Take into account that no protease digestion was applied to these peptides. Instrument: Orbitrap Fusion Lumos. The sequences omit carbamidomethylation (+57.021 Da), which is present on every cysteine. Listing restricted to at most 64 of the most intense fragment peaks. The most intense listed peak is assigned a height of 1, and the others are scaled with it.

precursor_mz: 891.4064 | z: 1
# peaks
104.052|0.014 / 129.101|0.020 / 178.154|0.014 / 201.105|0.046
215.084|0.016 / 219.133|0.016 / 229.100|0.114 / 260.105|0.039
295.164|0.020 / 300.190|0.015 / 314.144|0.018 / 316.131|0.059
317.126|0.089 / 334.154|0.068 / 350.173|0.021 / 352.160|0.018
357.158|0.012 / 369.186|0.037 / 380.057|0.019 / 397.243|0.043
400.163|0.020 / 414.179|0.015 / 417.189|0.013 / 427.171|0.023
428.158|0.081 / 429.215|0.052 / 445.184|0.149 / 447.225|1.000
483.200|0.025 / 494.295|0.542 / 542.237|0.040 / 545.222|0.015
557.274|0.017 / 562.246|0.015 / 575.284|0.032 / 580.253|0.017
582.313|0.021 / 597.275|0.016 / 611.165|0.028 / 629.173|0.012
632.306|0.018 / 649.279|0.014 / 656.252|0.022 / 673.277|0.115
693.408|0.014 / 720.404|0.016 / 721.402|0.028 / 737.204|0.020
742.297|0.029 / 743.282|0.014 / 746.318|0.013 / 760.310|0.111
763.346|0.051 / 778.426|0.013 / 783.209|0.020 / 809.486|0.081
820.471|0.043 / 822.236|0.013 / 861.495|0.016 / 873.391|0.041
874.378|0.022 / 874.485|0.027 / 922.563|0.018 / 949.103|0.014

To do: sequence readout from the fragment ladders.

From precursor m/z 891.4064 and charge 1+, the neutral mass comes to 890.399 Da.

y ladder from the C-terminus, baseline water + proton = 19.018:
y2 219.133: +200.115 = a mass that would fit L/I + S, or T + V
y3 350.173: +131.040 = M
y4 447.225: +97.052 = P
y5 575.284: +128.059 = Q
y6 632.306: +57.022 = G
y7 763.346: +131.040 = M
Delta (MH+ - last y): 128.06 = a mass that would fit Q, or A + G

For the b series, read from the N-terminus and start from a proton (1.007):
b? 260.105: +259.098 = a mass that would fit C(+57.02) + V, or M + Q
b? 317.126: +57.021 = G
b? 445.184: +128.058 = Q
b? 542.237: +97.053 = P
b? 673.277: +131.040 = M
b? 760.310: +87.033 = S
Mass difference, last b ion to MH+ minus H2O: 113.09 = L/I

From these steps alone: [gap 128.06]MGQPMSL. L = Leu or Ile.

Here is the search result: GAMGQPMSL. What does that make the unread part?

GA weighs 128.059, for the gap of 128.06.
Total: 890.399 Da calculated, 890.399 Da from the precursor.

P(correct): 99%
Peak annotations:
immonium M 104.052
internal-PM-CO 201.105
y2 219.133
internal-PM 229.100
b3 260.105
internal-PMS 316.131
b4 317.126
y3 350.173
internal-QPM 357.158
internal-MGQP 414.179
a5 417.189
b5-H2O 427.171
b5-NH3 428.158
y4-H2O 429.215
b5 445.184
y4 447.225
b6 542.237
y5-H2O 557.274
y5 575.284
y6 632.306
b7-NH3 656.252
b7 673.277
b8-H2O 742.297
b8-NH3 743.282
y7-NH3 746.318
b8 760.310
y7 763.346
p-H2O 873.391
p-NH3 874.378